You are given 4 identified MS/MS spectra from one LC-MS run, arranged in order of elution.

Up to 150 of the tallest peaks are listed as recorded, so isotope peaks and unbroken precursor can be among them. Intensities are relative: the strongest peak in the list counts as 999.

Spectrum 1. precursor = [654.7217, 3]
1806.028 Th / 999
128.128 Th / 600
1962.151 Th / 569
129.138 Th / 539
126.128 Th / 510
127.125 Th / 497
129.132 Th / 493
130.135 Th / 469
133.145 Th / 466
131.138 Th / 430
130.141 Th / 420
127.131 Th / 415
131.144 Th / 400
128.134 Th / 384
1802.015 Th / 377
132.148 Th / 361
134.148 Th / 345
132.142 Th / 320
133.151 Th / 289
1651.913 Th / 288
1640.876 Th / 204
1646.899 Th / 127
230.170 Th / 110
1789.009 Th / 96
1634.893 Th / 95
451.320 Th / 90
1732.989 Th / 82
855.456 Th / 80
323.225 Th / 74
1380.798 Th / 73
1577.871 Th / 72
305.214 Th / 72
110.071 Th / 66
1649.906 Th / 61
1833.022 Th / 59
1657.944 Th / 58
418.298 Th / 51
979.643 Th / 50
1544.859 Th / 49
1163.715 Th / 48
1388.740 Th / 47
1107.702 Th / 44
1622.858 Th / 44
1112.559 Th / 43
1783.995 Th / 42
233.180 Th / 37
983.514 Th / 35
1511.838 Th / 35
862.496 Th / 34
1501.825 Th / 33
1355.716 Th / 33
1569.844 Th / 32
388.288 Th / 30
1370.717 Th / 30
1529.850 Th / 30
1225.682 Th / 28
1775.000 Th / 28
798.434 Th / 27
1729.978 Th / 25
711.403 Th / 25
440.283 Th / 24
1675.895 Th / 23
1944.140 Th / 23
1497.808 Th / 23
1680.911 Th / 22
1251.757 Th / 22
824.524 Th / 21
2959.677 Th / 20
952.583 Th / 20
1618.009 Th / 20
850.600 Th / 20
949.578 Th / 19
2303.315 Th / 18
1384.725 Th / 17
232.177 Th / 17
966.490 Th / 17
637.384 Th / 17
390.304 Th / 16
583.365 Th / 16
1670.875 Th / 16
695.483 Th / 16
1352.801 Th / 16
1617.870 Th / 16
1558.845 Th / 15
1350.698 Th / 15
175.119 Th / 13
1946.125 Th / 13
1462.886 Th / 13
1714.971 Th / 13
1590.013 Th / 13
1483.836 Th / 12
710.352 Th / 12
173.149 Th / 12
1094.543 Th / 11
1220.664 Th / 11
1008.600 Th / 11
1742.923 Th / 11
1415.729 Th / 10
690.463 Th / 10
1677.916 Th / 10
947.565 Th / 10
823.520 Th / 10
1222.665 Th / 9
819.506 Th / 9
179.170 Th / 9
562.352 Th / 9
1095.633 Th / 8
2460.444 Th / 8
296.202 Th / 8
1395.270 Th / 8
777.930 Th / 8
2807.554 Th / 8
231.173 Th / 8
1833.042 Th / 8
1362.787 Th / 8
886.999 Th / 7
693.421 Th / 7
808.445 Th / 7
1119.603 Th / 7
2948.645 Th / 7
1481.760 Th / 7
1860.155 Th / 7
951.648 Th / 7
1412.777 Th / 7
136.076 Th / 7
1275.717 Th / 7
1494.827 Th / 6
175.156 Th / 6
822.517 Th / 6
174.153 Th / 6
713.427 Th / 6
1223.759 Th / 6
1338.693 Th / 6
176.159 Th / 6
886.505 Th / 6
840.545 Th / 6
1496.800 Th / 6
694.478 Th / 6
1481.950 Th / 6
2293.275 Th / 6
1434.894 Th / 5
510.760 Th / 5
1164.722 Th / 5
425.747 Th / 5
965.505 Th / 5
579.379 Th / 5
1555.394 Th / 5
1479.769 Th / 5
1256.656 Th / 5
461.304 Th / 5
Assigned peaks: 451.32 y1 | 711.40 y3 | 798.43 y4 | 855.46 y5 | 983.51 y6 | 1112.56 y7 | 1544.86 y8 | 418.30 b1 | 850.60 b2 | 979.64 b3 | 1107.70 b4 | 1251.76 b6 | 1380.80 b7 | 1511.84 b8 | 965.51 y6-H2O | 966.49 y6-NH3 | 1094.54 y7-H2O | 1362.79 b7-H2O | 390.30 a1 | 951.65 a3 | 1223.76 a6 | 1352.80 a7 | 1483.84 a8 | 1962.15 precursor | 305.21 cleaved tag | 126.13 reporter | 127.13 reporter | 127.13 reporter | 128.13 reporter | 128.13 reporter | 129.13 reporter | 129.14 reporter | 130.14 reporter | 130.14 reporter | 131.14 reporter | 131.14 reporter | 132.14 reporter | 132.15 reporter | 133.15 reporter | 133.15 reporter | 134.15 reporter
Putative peptide: [TMTpro]-LK[TMTpro]EQGSEMK[TMTpro]
Match probability: 90%
Formula: C67[13C]21H151N15[15N]6O25S | Share of listed intensity explained: 67% | Bond coverage: 8 of 8

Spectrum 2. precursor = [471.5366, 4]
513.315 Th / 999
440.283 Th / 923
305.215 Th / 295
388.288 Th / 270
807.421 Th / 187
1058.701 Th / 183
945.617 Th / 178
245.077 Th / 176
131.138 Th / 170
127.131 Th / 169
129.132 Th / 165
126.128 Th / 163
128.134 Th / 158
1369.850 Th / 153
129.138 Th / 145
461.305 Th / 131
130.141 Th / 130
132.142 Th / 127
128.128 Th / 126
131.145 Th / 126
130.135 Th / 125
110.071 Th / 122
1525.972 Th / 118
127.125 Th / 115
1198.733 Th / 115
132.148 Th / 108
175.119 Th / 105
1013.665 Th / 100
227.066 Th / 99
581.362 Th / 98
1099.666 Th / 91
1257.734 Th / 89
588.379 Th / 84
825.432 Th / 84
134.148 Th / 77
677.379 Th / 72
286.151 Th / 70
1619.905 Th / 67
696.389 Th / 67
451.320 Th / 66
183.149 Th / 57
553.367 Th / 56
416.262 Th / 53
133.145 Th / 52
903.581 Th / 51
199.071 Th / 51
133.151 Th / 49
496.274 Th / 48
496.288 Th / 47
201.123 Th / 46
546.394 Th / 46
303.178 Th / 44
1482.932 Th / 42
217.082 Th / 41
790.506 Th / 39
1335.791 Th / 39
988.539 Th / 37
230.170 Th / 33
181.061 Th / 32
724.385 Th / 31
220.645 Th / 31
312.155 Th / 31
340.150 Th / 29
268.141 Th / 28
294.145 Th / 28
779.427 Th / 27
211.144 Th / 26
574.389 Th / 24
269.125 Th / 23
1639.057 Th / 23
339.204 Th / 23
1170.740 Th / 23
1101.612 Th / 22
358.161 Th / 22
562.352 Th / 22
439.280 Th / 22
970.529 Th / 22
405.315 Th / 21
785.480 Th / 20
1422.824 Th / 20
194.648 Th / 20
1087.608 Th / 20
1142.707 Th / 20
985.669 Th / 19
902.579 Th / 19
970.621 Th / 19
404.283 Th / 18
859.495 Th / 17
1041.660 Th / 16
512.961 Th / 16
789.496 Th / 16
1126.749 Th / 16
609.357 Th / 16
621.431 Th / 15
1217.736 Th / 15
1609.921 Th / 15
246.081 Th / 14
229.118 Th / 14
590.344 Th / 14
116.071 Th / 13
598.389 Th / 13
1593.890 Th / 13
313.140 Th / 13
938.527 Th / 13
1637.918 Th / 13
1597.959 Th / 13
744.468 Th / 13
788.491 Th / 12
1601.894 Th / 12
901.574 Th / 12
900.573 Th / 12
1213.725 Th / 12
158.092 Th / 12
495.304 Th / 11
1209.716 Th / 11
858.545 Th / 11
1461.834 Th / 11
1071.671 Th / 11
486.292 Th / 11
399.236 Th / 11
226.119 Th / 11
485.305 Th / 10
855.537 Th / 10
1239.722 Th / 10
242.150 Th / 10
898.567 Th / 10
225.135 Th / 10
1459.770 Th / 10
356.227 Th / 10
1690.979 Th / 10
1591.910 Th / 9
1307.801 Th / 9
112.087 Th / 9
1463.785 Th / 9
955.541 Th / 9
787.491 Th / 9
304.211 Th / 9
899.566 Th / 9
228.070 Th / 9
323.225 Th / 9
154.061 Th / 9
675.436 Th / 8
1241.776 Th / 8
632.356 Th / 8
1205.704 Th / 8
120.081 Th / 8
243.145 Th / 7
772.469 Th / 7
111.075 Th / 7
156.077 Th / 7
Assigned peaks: 175.12 y1 | 303.18 y2 | 416.26 y3 | 513.32 y4 | 945.62 y5 | 1058.70 y6 | 825.43 b4 | 158.09 y1-NH3 | 286.15 y2-NH3 | 399.24 y3-NH3 | 495.30 y4-H2O | 496.29 y4-NH3 | 807.42 b4-H2O | 339.20 internal PIQ | 112.09 R-NH3 immonium | 305.22 cleaved tag | 126.13 reporter | 127.13 reporter | 127.13 reporter | 128.13 reporter | 128.13 reporter | 129.13 reporter | 129.14 reporter | 130.14 reporter | 130.14 reporter | 131.14 reporter | 131.15 reporter | 132.14 reporter | 132.15 reporter | 133.15 reporter | 133.15 reporter | 134.15 reporter
Putative peptide: [TMTpro]-EDLYLK[TMTpro]PIQR
Match probability: 99%
Formula: C74[13C]14H145N17[15N]4O23 | Share of listed intensity explained: 48% | Bond coverage: 6 of 9

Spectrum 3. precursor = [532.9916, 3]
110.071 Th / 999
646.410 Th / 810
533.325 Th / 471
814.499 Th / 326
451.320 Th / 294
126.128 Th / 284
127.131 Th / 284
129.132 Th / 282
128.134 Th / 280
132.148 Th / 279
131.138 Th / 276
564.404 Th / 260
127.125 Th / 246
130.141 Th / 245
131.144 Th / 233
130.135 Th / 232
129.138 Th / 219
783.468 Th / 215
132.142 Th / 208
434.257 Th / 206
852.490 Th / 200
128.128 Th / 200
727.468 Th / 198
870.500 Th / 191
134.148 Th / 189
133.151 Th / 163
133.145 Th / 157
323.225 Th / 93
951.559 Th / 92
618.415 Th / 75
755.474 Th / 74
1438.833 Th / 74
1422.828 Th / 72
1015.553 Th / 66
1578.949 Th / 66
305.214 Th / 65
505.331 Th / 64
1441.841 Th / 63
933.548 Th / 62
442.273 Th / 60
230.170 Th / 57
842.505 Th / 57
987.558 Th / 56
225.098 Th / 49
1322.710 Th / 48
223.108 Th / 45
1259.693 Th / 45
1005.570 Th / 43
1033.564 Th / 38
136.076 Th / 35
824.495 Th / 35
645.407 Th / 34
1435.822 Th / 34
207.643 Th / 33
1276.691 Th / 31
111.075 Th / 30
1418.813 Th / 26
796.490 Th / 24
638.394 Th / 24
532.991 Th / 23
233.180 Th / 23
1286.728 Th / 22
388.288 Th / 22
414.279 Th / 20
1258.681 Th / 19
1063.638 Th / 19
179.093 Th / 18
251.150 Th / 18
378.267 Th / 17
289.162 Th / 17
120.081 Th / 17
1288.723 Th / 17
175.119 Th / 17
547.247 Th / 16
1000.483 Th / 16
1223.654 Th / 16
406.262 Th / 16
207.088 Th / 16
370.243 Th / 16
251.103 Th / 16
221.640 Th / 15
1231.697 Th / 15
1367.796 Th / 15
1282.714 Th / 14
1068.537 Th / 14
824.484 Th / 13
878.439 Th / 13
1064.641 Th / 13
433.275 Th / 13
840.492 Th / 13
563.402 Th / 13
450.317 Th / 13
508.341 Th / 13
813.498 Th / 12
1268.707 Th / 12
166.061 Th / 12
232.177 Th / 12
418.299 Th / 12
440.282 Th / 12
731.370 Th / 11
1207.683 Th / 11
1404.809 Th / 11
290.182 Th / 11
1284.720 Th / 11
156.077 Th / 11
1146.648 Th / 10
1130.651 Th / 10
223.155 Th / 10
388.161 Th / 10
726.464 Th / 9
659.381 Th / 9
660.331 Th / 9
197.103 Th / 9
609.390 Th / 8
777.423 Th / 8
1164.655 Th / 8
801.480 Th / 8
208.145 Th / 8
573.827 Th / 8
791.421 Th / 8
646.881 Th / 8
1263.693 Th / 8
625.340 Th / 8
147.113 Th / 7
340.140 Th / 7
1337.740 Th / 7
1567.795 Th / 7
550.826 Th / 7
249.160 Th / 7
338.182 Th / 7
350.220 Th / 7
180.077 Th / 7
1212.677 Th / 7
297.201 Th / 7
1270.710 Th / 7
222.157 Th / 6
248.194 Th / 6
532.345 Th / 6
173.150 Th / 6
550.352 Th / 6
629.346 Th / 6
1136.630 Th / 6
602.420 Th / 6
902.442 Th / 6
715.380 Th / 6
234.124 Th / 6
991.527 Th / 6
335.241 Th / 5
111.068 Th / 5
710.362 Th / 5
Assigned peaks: 451.32 y1 | 564.40 y2 | 727.47 y3 | 814.50 y4 | 951.56 y5 | 434.26 b1 | 646.41 b3 | 783.47 b4 | 870.50 b5 | 1033.56 b6 | 1146.65 b7 | 573.83 b7^2 | 796.49 y4-H2O | 933.55 y5-H2O | 852.49 b5-H2O | 1015.55 b6-H2O | 406.26 a1 | 505.33 a2 | 618.42 a3 | 755.47 a4 | 842.51 a5 | 1005.57 a6 | 532.99 precursor^3 | 197.10 internal HS-CO | 207.09 internal HS-H2O | 223.11 internal SY-CO | 223.16 internal LH-CO | 225.10 internal HS | 251.10 internal SY | 251.15 internal LH | 338.18 internal LHS | 350.22 internal VLH | 388.16 internal HSY | 110.07 H immonium | 136.08 Y immonium | 305.21 cleaved tag | 126.13 reporter | 127.13 reporter | 127.13 reporter | 128.13 reporter | 128.13 reporter | 129.13 reporter | 129.14 reporter | 130.14 reporter | 130.14 reporter | 131.14 reporter | 131.14 reporter | 132.14 reporter | 132.15 reporter | 133.15 reporter | 133.15 reporter | 134.15 reporter | 111.08 H immonium M+1
Putative peptide: [TMTpro]-EVLHSYLK[TMTpro]
Match probability: 99%
Formula: C62[13C]14H123N13[15N]4O19 | Share of listed intensity explained: 79% | Bond coverage: 6 of 7

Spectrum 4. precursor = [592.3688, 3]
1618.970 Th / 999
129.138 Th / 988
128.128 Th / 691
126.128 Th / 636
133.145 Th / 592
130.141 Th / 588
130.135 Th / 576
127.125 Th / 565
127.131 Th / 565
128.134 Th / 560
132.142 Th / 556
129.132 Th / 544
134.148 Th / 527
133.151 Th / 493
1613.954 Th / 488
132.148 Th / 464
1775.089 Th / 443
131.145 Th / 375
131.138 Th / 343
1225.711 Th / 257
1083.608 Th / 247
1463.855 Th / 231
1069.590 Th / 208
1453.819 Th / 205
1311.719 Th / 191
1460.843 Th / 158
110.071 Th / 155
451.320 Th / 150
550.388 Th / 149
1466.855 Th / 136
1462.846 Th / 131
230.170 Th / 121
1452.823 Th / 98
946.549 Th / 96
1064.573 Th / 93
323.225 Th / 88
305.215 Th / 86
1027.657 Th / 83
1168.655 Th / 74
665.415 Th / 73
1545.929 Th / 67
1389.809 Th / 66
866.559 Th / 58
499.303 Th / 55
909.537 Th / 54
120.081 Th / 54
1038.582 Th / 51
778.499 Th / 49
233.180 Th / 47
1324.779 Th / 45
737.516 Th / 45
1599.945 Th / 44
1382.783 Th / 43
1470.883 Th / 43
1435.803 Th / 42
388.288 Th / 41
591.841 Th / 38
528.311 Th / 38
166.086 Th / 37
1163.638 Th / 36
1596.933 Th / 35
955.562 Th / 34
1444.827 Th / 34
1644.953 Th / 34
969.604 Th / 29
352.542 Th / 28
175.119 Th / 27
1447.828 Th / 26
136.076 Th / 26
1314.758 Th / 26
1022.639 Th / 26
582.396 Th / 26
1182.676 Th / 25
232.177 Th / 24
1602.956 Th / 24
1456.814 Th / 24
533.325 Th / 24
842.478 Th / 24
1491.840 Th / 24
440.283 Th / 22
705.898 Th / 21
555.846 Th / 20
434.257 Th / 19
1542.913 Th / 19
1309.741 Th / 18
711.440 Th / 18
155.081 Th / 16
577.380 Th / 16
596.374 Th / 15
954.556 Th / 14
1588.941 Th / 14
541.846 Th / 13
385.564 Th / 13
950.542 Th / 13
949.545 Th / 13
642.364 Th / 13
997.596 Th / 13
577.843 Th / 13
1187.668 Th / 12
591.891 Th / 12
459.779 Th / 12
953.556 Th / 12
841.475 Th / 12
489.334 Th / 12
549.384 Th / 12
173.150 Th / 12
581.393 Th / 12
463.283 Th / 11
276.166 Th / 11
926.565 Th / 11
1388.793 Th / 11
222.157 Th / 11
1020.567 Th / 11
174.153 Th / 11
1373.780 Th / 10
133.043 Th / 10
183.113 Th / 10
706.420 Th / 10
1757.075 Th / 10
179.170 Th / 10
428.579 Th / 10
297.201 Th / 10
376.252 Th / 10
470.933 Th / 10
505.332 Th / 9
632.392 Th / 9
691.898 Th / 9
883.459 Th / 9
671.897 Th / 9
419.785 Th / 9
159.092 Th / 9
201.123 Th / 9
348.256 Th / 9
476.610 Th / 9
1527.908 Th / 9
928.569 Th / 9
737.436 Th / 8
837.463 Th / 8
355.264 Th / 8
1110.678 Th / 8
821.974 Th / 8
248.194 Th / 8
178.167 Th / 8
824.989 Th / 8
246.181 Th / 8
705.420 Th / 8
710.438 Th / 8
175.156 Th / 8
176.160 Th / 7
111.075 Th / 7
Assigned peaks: 451.32 y1 | 550.39 y2 | 665.42 y3 | 778.50 y4 | 909.54 y5 | 1038.58 y6 | 737.52 b1 | 866.56 b2 | 997.60 b3 | 499.30 b3^2 | 1110.68 b4 | 555.85 b4^2 | 1225.71 b5 | 1324.78 b6 | 1020.57 y6-H2O | 969.60 a3 | 1775.09 precursor | 305.22 cleaved tag | 126.13 reporter | 127.13 reporter | 127.13 reporter | 128.13 reporter | 128.13 reporter | 129.13 reporter | 129.14 reporter | 130.14 reporter | 130.14 reporter | 131.14 reporter | 131.15 reporter | 132.14 reporter | 132.15 reporter | 133.15 reporter | 133.15 reporter | 134.15 reporter
Putative peptide: [TMTpro]-K[TMTpro]EMLDVK[TMTpro]
Match probability: 99%
Formula: C61[13C]21H142N12[15N]6O21S | Share of listed intensity explained: 65% | Bond coverage: 6 of 6

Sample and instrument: The analysed material came from Rattus norvegicus. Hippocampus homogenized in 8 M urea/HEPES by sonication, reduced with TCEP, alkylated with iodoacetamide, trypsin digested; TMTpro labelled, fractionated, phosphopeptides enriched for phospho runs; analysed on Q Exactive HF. Experimental condition: material: hippocampus; time: young adult (8 weeks old at start); tmt mix: ethanol gavage and water gavage rats; fraction: 9. Proteins were cut into peptides with trypsin. Instrument used: Q Exactive HF.